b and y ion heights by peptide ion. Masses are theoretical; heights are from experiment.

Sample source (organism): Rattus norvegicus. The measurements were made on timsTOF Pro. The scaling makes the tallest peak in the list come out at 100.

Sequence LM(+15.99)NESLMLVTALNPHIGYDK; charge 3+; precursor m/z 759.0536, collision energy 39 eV
[472.235,68] y8++;
[482.225,45] y4;
[564.296,50] y10++;
[591.244,56] b5;
[614.820,82] y11++;
[664.354,100] y12++;
[704.328,45] b6;
[732.367,48] y6;
[829.420,52] y7;
[835.369,6] b7;
[842.958,77] y15++;
[943.463,43] y8;
[948.453,27] b8;
[1007.510,53] b18++;
[1008.017,51] y18++;
[1047.521,77] b9;
[1056.547,53] y9;
[1127.584,35] y10;
[1219.606,6] b11;
[1228.632,43] y11;
[1440.785,31] y13

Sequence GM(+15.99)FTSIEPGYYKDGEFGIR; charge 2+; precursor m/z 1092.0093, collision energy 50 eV
[453.180,95] b4;
[492.293,69] y4;
[540.212,100] b5;
[653.296,53] b6;
[678.357,32] y6;
[782.339,67] b7;
[793.384,66] y7;
[879.392,62] b8;
[1099.476,63] b10;
[1262.540,18] b11;
[1401.680,26] y12;
[1530.722,37] y13

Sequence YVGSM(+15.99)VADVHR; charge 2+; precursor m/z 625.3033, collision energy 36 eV
[263.139,16] b2;
[312.178,14] y2;
[320.160,25] b3;
[407.193,33] b4;
[411.246,40] y3;
[526.273,39] y4;
[554.228,12] b5;
[597.310,100] y5;
[653.296,14] b6;
[696.379,92] y6;
[724.333,11] b7;
[839.360,7] b8;
[843.414,18] y7;
[930.446,40] y8;
[938.429,8] b9;
[987.468,77] y9;
[1075.488,7] b10;
[1086.536,10] y10

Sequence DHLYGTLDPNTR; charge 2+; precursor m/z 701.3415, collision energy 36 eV
[253.093,83] b2;
[276.167,79] y2;
[366.177,90] b3;
[390.210,85] y3;
[487.262,63] y4;
[529.241,100] b4;
[602.289,37] y5;
[687.310,73] b6;
[800.394,27] b7;
[816.421,83] y7;
[873.442,59] y8;
[915.421,77] b8;
[1036.506,51] y9;
[1126.516,56] b10;
[1149.590,11] y10

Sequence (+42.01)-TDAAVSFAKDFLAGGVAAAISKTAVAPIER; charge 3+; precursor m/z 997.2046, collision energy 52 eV
[330.130,51] b3;
[401.167,60] b4;
[492.795,62] y9++;
[500.235,71] b5;
[514.298,63] y4;
[536.311,82] y10++;
[585.336,45] y5;
[684.404,38] y6;
[718.856,78] b14++;
[747.367,100] b15++;
[796.901,47] b16++;
[805.373,61] b8;
[832.420,66] b17++;
[856.489,47] y8;
[933.468,62] b9;
[984.584,23] y9;
[1071.616,57] y10;
[1128.639,30] y23++